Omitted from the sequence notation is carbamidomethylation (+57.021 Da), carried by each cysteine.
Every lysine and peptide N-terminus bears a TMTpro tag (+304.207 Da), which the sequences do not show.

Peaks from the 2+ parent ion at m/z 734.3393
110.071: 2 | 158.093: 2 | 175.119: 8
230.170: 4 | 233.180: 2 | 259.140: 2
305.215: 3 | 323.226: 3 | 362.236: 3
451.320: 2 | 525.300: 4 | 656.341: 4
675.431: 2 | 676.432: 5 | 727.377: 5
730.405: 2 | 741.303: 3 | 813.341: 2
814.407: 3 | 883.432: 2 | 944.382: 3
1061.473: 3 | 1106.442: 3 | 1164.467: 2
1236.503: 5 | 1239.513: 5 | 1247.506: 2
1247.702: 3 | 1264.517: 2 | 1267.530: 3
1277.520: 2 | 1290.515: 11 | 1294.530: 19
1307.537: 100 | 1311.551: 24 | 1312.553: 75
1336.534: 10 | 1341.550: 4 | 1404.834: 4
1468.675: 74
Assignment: GYMASSCMTR (90%)
Modified residues: only the fixed ones; Calculated monoisotopic mass: 1466.6641 Da; Explained intensity: 11%; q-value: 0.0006; Observed mass: 1466.664 Da; Termini: one end was not made by the enzyme; Order taken from the database: S6-C7, M8-T9
Ion assignments: 175.119 is y1, 727.377 is b4, 656.341 is b3, 525.300 is b2, 1106.442 is y9, 814.407 is b5, 362.236 is b1, 1061.473 is b7, 305.215 is whole tag, 741.303 is y6, 259.140 is y2-NH3, 158.093 is y1-NH3, 883.432 is b6-H2O

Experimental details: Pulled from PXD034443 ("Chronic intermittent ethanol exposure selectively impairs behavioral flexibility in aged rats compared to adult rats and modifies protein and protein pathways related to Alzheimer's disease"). The sample originates from Rattus norvegicus. The enzyme used for digestion was trypsin. MS/MS acquired on Q Exactive HF.